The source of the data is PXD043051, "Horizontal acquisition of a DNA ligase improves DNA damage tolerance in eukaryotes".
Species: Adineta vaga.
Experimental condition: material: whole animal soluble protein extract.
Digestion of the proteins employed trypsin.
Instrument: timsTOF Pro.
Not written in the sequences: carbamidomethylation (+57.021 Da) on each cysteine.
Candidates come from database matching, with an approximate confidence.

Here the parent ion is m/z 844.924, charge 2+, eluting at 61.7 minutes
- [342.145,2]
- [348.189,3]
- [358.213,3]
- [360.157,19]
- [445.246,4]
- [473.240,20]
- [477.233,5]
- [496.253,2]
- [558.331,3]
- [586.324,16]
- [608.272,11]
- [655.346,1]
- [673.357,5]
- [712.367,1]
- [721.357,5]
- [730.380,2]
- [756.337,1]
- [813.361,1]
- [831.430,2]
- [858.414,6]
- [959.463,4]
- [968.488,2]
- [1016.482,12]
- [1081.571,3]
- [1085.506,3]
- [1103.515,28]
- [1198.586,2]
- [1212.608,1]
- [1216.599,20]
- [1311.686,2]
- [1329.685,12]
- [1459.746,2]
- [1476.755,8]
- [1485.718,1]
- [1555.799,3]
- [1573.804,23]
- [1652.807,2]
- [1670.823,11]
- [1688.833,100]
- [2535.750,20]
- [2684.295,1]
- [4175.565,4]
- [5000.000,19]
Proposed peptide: DPFLLSGTHIMEGSGK (prob. 0.99)
Modified residues: none
Calculated monoisotopic mass: 1687.8240 Da
Cleavages seen: 13 of 15
Residues whose order the peaks leave open: G13-S14, G15-K16
Fragment ions: 1688.833 [p]; 1103.515 [y11]; 1573.804 [y15]; 1216.599 [y12]; 473.240 [b4]; 360.157 [b3]; 586.324 [b5]; 1016.482 [y10]; 1329.685 [y13]; 608.272 [y6]; 1476.755 [y14]; 858.414 [y8]; 721.357 [y7]; 673.357 [b6]; 477.233 [y5]; 445.246 [a4]; 959.463 [y9]; 558.331 [a5]; 348.189 [y4]; 358.213 [int(PFL)]; 1081.571 [b10]; 1085.506 [y11-H2O]; 1555.799 [y15-H2O]; 831.430 [b8]; 1311.686 [y13-H2O]; 968.488 [b9]; 730.380 [b7]; 1198.586 [y12-H2O]; 342.145 [b3-H2O]; 1212.608 [b11]; 1485.718 [b14]; 712.367 [b7-H2O]; 655.346 [b6-H2O]